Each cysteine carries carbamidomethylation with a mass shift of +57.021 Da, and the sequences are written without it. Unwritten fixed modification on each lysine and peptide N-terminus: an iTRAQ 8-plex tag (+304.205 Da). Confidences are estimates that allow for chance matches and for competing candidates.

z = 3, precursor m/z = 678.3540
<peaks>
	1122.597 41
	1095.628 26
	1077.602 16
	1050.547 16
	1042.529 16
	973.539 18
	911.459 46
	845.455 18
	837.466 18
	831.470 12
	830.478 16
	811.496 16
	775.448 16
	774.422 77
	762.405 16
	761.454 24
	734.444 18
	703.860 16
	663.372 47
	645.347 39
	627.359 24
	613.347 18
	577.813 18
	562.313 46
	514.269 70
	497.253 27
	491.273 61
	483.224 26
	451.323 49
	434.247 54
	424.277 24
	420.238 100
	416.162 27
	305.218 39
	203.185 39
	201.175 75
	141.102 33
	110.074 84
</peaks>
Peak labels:
Imm-H 110.074
b1 420.238
b2 491.273
y5-NH3 497.253
y5 514.269
b3 562.313
y6 627.359
b4-H2O 645.347
b4 663.372
b10++ 703.860
y7 774.422
b6-H2O 845.455
b7-H2O 973.539
y9 1042.529
b8 1122.597
Peptide candidates:
1) DAATVTQMHFLPGQGR, probability 99%
Elemental formula: C81[13C]7H141N26[15N]O26S | Calculated mass: 2032.0467 Da | Bond coverage: 9 of 15 | From protein: Lethal(2) giant larvae protein homolog 1 (Llgl1, Q8K4K5) | Residues: 74-89 | Observed mass: 2032.040 Da | Order not shown by the fragments: V5-Q7, P12-R16

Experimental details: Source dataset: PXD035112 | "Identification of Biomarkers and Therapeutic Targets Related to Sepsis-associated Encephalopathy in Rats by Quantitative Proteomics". This one is from Rattus norvegicus. The study looks for brain proteins altered in sepsis-associated encephalopathy in a rat model. Rats got cecal ligation and puncture (CLP) or sham surgery, whole brains were taken 24 h later, and pooled brain lysates from both groups were compared by isobaric-labelled quantitative proteomics. Conditions of this sample: strain: Sprague-Dawley; material: whole brain tissue; time: 24 h after surgery; mixed groups: cecal ligation and puncture sepsis and sham surgery. The peptides come from proteins digested with trypsin. Spectra from TripleTOF 5600.